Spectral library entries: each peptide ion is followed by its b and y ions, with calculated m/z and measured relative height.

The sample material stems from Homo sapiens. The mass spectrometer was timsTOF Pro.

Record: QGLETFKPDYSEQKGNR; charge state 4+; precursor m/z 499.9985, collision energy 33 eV
346.183 51 y_3
474.278 100 y_4
597.281 86 y_10(2+)
602.337 57 y_5
698.325 28 b_12(2+)
731.379 54 y_6
785.386 7 y_13(2+)
818.411 66 y_7
1096.502 68 y_9
1193.555 35 y_10

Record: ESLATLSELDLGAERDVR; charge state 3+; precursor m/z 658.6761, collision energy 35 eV
274.187 63 y_2
330.166 11 b_3
401.203 38 b_4
458.254 69 y_8(2+)
502.251 41 b_5
615.335 47 b_6
636.831 72 y_11(2+)
680.347 100 y_12(2+)
736.889 91 y_13(2+)
787.413 60 y_14(2+)
802.417 12 y_7
822.931 83 y_15(2+)
879.473 55 y_16(2+)
915.501 30 y_8
922.989 40 y_17(2+)

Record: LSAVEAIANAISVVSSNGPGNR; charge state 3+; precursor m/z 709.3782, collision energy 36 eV
371.229 46 b_4
443.236 37 y_4
500.258 25 y_5
500.271 46 b_5
571.309 88 b_6
614.300 24 y_6
684.393 18 b_7
686.352 33 y_14(2+)
701.333 56 y_7
755.430 33 b_8
788.365 100 y_8
869.473 33 b_9
887.433 64 y_9
940.510 42 b_10
986.501 67 y_10
1053.594 19 b_11
1073.533 70 y_11
1140.626 21 b_12
1186.617 45 y_12
1371.698 21 y_14

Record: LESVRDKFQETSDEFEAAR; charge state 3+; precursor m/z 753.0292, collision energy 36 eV
446.236 94 y_4
552.296 76 b_9(2+)
593.304 38 y_5
616.817 12 b_10(2+)
641.781 42 y_11(2+)
667.341 95 b_11(2+)
715.315 100 y_12(2+)
722.347 61 y_6
768.370 92 b_13(2+)
779.363 8 y_13(2+)
828.457 68 b_7
832.892 47 b_14(2+)
837.374 35 y_7
924.406 38 y_8
975.526 44 b_8
1007.977 58 y_17(2+)
1025.453 62 y_9
1154.496 60 y_10

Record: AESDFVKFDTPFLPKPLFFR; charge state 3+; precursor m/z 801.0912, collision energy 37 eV
161.597 7 y_2(2+)
452.774 55 y_7(2+)
520.240 67 b_9(2+)
582.340 55 y_4
631.376 56 y_10(2+)
649.283 35 b_6
679.393 83 y_5
807.488 58 y_6
904.540 100 y_7
924.446 62 b_8
926.530 48 y_15(2+)
1017.624 40 y_8
1101.093 37 y_18(2+)
1140.521 47 b_10

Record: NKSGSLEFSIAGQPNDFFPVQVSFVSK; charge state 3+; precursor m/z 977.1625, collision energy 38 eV
495.785 53 y_9(2+)
567.793 100 b_11(2+)
660.333 20 b_13(2+)
765.881 79 b_15(2+)
794.441 81 y_7
805.914 54 y_14(2+)
869.944 41 y_15(2+)
898.454 89 y_16(2+)
950.458 30 b_9
990.562 84 y_9
1063.542 32 b_10
1134.579 25 b_11
1137.630 64 y_10
1319.659 53 b_13

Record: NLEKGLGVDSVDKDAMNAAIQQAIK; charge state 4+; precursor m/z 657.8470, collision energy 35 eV
459.293 88 y_4
542.293 72 b_5
587.351 60 y_5
655.377 14 b_6
700.435 99 y_6
712.399 12 b_7
771.472 100 y_7
842.509 33 y_8
909.457 95 y_17(2+)
956.552 11 y_9
1227.622 55 b_12

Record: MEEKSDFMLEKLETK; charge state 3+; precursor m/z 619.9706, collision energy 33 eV
518.228 37 b_4
618.382 69 y_5
627.326 63 y_10(2+)
670.842 52 y_11(2+)
720.287 39 b_6
747.425 100 y_6
860.509 100 y_7
867.355 85 b_7
991.549 57 y_8
998.396 36 b_8

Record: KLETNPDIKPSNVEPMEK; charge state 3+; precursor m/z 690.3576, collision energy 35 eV
242.186 48 b_2
371.229 67 b_3
504.249 73 y_4
515.747 40 y_9(2+)
520.293 5 b_9(2+)
579.795 5 y_10(2+)
586.320 89 b_5
633.291 56 y_5
636.337 100 y_11(2+)
718.891 51 b_13(2+)
732.360 30 y_6
742.377 54 y_13(2+)
783.412 44 b_14(2+)
798.399 45 b_7
846.403 41 y_7
911.483 30 b_8
914.443 35 y_16(2+)
933.435 15 y_8
961.980 25 b_17(2+)
970.985 43 y_17(2+)
1030.487 70 y_9
1271.666 25 y_11
1337.706 39 b_12

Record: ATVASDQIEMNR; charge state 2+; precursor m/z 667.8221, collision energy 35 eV
272.160 38 b_3
549.245 57 y_4
662.329 100 y_5
790.388 70 y_6
905.415 17 y_7
992.447 42 y_8
1063.484 42 y_9
1162.552 33 y_10